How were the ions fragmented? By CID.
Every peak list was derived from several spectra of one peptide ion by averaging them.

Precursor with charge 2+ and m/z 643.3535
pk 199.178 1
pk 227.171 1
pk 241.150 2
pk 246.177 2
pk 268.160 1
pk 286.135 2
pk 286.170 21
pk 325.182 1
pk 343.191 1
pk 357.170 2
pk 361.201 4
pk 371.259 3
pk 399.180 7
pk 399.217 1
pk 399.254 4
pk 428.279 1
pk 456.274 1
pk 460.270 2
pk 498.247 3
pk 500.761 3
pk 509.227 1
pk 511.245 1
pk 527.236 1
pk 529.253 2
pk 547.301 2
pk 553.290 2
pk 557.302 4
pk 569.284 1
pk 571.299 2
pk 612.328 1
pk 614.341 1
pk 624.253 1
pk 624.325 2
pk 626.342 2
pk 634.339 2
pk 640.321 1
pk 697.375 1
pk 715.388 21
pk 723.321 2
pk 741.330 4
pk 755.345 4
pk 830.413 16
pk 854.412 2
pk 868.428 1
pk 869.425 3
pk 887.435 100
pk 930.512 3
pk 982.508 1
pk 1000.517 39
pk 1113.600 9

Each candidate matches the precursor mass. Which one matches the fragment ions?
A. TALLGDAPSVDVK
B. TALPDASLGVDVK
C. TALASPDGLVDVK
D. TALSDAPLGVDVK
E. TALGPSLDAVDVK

A - TALLGDAPSVDVK. Count the b and y ions that match: 15 for A, 10 for B, 8 for C, 8 for D and 9 for E.

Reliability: 0.99
Marked peaks:
887.44 y9
1000.52 y10
715.39 y7
286.17 b3
830.41 y8
1113.60 y11
399.18 int. PSVD
361.20 y3
557.30 y11(2+)
399.25 b4
371.26 a4
869.43 y9-H2O
500.76 y10(2+)
498.25 int. PSVDV
460.27 y4
634.34 precursor-H2O(2+)
571.30 b6
547.30 y5
626.34 y6-H2O
286.14 int. LGD
624.33 b7-H2O
246.18 y2
357.17 int. LGDA
553.29 b6-H2O
428.28 a5
456.27 b5
982.51 y10-H2O
343.19 y3-H2O
399.22 int. LLGD
697.38 y7-H2O
199.18 int. LL-CO
227.17 int. LL
268.16 b3-H2O